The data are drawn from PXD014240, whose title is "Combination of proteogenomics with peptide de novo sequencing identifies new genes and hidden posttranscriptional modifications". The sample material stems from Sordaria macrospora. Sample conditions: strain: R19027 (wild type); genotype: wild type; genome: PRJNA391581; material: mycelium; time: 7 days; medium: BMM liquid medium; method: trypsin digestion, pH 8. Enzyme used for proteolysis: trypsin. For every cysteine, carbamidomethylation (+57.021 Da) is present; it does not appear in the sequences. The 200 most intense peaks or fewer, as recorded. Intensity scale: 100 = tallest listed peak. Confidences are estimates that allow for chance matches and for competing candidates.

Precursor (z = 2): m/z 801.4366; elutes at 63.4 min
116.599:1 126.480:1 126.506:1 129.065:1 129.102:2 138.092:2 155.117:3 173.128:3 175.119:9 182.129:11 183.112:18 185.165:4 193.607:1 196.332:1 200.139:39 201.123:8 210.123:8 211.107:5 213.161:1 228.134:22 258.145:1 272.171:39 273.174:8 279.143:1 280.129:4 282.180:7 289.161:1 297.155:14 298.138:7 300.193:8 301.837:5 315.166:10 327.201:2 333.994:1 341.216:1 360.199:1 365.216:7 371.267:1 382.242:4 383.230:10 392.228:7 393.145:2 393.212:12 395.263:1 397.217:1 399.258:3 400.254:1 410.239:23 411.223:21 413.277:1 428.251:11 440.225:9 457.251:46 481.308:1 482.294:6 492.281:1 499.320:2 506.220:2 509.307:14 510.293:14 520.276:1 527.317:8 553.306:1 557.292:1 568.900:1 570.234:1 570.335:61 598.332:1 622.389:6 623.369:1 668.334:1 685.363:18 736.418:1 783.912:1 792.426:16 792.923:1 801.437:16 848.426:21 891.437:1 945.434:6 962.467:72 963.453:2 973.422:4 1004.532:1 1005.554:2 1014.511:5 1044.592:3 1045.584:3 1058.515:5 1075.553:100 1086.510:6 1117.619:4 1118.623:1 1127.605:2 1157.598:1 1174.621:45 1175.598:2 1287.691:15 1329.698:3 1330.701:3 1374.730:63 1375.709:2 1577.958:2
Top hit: QVSLVINYDLPANR
Estimated confidence: very high, 99%
Other possibilities: -
Modified residues: none | Molecular formula: C71H116N20O22 | Calculated mass: 1600.8573 Da | Precursor error: +0.8 ppm | Explained intensity: 78% | Backbone bonds with an ion: 12 of 13 | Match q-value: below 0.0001 | Protein match: ATP-dependent RNA helicase eIF4A (SMACR_00367, A0A8S8ZRD4) | Residues: 331-344 | Organism: Sordaria macrospora | Stretches of unproven order: Q1-V2
Identified fragments: y1 175.119 | y2 289.161 | y3 360.199 | y4 457.251 | y5 570.335 | y6 685.363 | y7 848.426 | y8 962.467 | y9 1075.553 | y10 1174.621 | y12 1374.730 | b2 228.134 | b3 315.166 | b4 428.251 | b5 527.317 | y4-NH3 440.225 | y5-NH3 553.306 | y6-NH3 668.334 | y8-NH3 945.434 | y10-NH3 1157.598 | b2-H2O 210.123 | b2-NH3 211.107 | b3-H2O 297.155 | b3-NH3 298.138 | b4-H2O 410.239 | b4-NH3 411.223 | b5-H2O 509.307 | b5-NH3 510.293 | b6-H2O 622.389 | b10-H2O 1127.605 | a2 200.139 | a4 400.254 | a5 499.320 | prec-H2O++ 792.426 | prec++ 801.437 | int. SL-CO 173.128 | int. SL-H2O 183.112 | int. LV-CO 185.165 | int. SL 201.123 | int. LV 213.161 | int. LPA 282.180 | int. VSL 300.193 | int. VIN 327.201 | int. VSLV 399.258 | int. SLVI 413.277 | int. INYD 506.220 | prec-H2O++ M+1 792.923